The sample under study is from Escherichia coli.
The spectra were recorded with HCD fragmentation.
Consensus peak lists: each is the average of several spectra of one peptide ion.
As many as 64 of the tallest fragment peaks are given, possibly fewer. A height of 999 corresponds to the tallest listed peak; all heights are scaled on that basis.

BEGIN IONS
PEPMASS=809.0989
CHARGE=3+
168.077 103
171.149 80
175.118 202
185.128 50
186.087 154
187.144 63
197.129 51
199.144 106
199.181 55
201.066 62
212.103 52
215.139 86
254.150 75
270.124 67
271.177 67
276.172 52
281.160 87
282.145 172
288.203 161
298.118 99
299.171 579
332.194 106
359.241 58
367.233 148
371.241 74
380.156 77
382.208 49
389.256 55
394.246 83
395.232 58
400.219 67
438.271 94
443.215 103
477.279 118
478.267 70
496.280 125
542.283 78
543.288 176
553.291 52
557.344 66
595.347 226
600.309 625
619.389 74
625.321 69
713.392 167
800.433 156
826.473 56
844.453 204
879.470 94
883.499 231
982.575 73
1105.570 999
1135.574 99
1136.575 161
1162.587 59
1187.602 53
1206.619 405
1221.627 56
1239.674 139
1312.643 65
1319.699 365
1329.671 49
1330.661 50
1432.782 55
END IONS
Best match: VVEDVSLTVN[Deamidated]SGEIVGLLGPNGAGK
Estimated probability: 90%
Modified residues: deamidation on N10 | Formula: C105H177N27O38 | Monoisotopic mass: 2424.2748 Da | Species: Escherichia coli
Fragment matches:
332.194,y4
543.288,y6
600.309,y7
713.392,y8
826.473,y9
883.499,y10
982.575,y11
199.144,b2
443.215,b4
542.283,b5
1105.570,y23-NH3^2
1312.643,b13-H2O
171.149,a2
186.087,GAG internal
382.208,LGPN internal